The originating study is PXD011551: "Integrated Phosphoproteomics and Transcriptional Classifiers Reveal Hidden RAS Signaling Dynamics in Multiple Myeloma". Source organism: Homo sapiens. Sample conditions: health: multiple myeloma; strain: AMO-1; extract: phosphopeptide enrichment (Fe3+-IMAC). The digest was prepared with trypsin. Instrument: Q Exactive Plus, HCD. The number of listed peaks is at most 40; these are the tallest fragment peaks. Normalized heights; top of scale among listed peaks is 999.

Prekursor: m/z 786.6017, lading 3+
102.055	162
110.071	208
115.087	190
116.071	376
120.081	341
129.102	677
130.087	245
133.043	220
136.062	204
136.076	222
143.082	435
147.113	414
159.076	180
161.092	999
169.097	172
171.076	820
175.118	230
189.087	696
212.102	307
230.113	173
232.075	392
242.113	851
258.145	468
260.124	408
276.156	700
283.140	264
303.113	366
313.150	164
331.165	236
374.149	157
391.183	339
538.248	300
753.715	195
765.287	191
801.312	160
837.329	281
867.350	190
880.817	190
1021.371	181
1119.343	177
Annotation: [(147.113, "y1 +K"), (276.156, "y2 +E"), (391.183, "y3 +D"), (538.248, "y4 +F"), (189.087, "b2 +TS"), (260.124, "b3 +A"), (331.165, "b4 +A"), (129.102, "y1-H2O"), (130.087, "y1-NH3"), (258.145, "y2-H2O"), (837.329, "y7-H3PO4"), (1119.343, "y9-H3PO4"), (171.076, "b2-H2O"), (242.113, "b3-H2O"), (313.150, "b4-H2O"), (161.092, "a2"), (115.087, "int. AA-CO"), (143.082, "int. AA"), (159.076, "int. SA"), (212.102, "int. SAA-H2O"), (230.113, "int. SAA"), (232.075, "int. AC(+57.02)"), (303.113, "int. AAC(+57.02)"), (374.149, "int. AAAC(+57.02)"), (102.055, "Imm-E"), (120.081, "Imm-F"), (133.043, "Imm-C(cam)")]
Proposed peptides:
1. TSAAAC(+57.02)AVT(+79.97)DLS(+79.97)DDS(+79.97)DFDEK - moderate, 80%
Observed mass: 2356.783 Da